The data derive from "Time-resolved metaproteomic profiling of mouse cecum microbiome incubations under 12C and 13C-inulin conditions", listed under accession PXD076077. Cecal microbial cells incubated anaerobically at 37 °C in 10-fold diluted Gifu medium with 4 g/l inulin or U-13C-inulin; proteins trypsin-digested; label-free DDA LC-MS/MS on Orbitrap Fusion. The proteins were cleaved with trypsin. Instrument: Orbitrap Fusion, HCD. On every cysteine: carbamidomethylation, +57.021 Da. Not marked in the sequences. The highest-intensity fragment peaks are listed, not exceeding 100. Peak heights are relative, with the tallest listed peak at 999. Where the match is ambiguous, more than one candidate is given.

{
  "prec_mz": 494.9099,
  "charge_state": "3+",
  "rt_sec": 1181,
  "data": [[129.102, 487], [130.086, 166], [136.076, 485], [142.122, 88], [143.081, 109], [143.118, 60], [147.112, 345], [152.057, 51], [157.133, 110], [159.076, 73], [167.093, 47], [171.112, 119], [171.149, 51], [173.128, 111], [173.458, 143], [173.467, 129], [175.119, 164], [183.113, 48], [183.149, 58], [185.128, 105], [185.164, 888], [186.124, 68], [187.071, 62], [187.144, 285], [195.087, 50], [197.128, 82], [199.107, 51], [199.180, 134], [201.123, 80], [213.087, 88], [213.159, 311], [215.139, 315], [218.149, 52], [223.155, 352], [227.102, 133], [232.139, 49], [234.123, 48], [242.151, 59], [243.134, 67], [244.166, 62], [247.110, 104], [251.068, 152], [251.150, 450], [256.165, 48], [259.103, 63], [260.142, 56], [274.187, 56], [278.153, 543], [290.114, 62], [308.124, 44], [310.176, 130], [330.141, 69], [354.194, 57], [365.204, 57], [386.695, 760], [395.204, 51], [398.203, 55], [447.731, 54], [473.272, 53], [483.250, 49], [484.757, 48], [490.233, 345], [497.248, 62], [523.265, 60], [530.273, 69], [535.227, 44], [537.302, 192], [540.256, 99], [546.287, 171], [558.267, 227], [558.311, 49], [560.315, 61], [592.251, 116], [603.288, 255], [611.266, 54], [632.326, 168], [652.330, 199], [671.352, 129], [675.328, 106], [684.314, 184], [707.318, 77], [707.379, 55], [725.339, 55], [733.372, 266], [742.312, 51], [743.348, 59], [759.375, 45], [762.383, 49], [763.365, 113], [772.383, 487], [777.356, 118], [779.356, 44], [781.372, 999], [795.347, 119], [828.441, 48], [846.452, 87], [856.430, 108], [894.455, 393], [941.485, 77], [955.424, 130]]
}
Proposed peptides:
- HIGSYLQGHPDMK - confident, 99%
Chemical formula: C65H99N19O19S | Precursor error: -0.4 ppm | Precursor neutral mass: 1481.708 Da
Labelled peaks: 129.102 = y(1)-H2O, 130.086 = y(1)-NH3, 136.076 = imm Y, 147.112 = y(1), 223.155 = a(2), 251.150 = b(2), 260.142 = y(2)-H2O, 278.153 = y(2), 290.114 = internal GSY-H2O, 308.124 = internal GSY, 395.204 = b(4), 490.233 = y(4), 497.248 = b(9)++, 530.273 = a(5), 540.256 = b(5)-H2O, 558.267 = b(5), 603.288 = b(11)++, 671.352 = b(6), 684.314 = y(6), 795.347 = y(7)-NH3, 828.441 = a(8), 856.430 = b(8)